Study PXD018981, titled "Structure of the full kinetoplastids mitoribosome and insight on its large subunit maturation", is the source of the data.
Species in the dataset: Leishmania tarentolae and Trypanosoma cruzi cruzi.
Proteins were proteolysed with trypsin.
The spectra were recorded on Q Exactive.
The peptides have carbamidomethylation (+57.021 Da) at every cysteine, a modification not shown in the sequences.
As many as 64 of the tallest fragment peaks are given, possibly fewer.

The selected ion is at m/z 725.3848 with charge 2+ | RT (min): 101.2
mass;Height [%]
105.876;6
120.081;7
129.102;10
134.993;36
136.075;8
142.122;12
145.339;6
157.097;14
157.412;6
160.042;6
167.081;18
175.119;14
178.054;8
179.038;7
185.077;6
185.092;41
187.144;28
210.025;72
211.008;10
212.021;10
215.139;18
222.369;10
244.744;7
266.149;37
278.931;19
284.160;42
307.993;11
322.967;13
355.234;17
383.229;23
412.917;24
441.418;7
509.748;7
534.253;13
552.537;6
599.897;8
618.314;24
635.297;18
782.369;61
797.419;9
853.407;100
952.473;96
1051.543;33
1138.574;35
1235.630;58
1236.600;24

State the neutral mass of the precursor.
1448.755 Da, found by subtracting 1.00728 from the m/z and multiplying the difference by 2.

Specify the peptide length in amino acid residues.
13 amino acid residues.

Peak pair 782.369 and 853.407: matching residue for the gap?
Gap 71.038: alanine (A), residue mass 71.037.

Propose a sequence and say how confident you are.
ITPSVVAFTETER
Reliability: very strong, 99%

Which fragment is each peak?
120.081 = imm(F), 157.097 = int. PS-28, 167.081 = int. PS-18, 175.119 = y1, 185.092 = int. PS, 187.144 = a2, 215.139 = b2, 266.149 = int. PSV-18, 284.160 = int. PSV, 383.229 = int. PSVV, 534.253 = y4, 618.314 = y11(2+), 635.297 = y5, 782.369 = y6, 853.407 = y7, 952.473 = y8, 1051.543 = y9, 1138.574 = y10, 1235.630 = y11

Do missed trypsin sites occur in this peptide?
None were missed.

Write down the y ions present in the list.
y1, y4, y5, y6, y7, y8, y9, y10 and y11.

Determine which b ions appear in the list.
b2.